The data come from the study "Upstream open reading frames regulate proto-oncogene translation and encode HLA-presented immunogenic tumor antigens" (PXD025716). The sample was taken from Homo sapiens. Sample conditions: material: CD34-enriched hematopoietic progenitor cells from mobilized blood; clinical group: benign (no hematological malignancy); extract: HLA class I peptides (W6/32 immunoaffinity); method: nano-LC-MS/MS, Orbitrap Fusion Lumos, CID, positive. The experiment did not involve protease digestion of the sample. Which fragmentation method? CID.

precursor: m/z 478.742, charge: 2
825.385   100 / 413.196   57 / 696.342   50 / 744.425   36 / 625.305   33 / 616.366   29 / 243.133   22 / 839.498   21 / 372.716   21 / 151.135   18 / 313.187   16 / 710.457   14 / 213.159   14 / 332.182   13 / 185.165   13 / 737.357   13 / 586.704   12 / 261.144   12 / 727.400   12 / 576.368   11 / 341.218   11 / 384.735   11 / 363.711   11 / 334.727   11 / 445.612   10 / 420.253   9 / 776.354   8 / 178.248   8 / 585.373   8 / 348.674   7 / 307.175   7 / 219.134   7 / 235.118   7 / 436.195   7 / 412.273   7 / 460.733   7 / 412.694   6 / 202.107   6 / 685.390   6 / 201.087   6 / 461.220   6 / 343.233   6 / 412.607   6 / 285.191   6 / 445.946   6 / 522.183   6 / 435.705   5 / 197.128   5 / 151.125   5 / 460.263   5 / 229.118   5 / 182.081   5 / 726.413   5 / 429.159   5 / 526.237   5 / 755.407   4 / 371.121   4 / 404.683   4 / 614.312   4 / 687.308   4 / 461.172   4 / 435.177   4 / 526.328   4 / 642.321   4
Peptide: (-17.03)-QRSGNVAEL - 99%
Modifications: cyclisation to pyroglutamate on the N-terminus
Intensity explained: 38%
Cleavages seen: 4 of 8
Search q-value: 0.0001
Protein match: Nuclear autoantigenic sperm protein (NASP, P49321)
Position in protein: 660-668
Species: Homo sapiens
Observed mass: 955.469 Da
Explained peaks: 243.133 y2-H2O | 261.144 y2 | 332.182 y3 | 348.674 b7²⁺ | 404.683 b8-NH3²⁺ | 413.196 b8²⁺ | 526.237 b5 | 625.305 b6 | 696.342 b7 | 825.385 b8
Probably co-isolated: VLQGKLAEV, 2+, precursor 478.79. Ions: 213.159 b2 | 341.218 b3 | 616.366 y6 | 710.457 b7 | 744.425 y7 | 839.498 b8